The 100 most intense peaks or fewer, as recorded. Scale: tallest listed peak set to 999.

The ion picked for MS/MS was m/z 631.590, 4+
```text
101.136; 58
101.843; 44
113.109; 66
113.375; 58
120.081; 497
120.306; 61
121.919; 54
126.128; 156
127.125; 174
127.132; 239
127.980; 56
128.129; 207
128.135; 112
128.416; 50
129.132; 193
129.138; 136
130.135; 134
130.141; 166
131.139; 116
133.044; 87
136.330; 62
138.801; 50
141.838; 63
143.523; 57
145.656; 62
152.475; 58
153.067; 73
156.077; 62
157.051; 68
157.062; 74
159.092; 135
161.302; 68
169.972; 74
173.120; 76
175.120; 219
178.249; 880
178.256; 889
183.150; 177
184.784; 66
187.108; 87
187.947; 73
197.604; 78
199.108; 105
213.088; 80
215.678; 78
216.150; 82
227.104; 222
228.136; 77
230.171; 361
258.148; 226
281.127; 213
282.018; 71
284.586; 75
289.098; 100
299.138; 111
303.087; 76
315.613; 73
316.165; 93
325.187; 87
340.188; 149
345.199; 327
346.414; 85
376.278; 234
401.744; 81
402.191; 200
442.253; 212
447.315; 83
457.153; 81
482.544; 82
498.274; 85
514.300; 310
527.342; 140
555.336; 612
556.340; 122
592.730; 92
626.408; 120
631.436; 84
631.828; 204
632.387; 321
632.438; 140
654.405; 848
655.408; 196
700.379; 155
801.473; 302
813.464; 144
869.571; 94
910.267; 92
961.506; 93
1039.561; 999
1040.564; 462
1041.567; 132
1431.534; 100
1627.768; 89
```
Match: [+229.1629]-DPIVFC[+57.0215]QANPIPEIWPIER
Assignment confidence: 99%
Calculated monoisotopic mass: 2522.3195 Da
Intensity explained: 56%
Bonds covered: 11 of 18
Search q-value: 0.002
Protein: Malate dehydrogenase (Oxaloacetate-decarboxylating) (NADP(+)) (Dhaf_3085, B8G047)
Protein's organism: Desulfitobacterium hafniense
What each peak is:
1039.561 y8
654.405 b4
555.336 b3
120.081 immonium F
1040.564 y8 isotope
230.171 whole tag
345.199 b1
514.300 y4
801.473 b5
127.132 reporter
227.104 PE internal
175.120 y1
442.253 b2
128.129 reporter
655.408 b4 isotope
129.132 reporter
127.125 reporter
130.141 reporter
126.128 reporter
700.379 y5
340.188 IPE internal
813.464 y6
527.342 a3
129.138 reporter
159.092 immonium W
130.135 reporter
1041.567 y8 2nd isotope
556.340 b3 isotope
626.408 a4
131.139 reporter
128.135 reporter
199.108 PE-CO internal
289.098 C[+57.0215]Q internal
961.506 b6
133.044 immonium C(cam)
325.187 NPI internal

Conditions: In terms of species, the sample is from Desulfitobacterium hafniense DCB-2. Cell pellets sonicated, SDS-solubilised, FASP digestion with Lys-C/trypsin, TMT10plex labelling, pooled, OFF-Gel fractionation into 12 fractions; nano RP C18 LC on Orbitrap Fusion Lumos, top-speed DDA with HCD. Cleaved with trypsin. Run on Orbitrap Fusion Lumos, fragmented with HCD.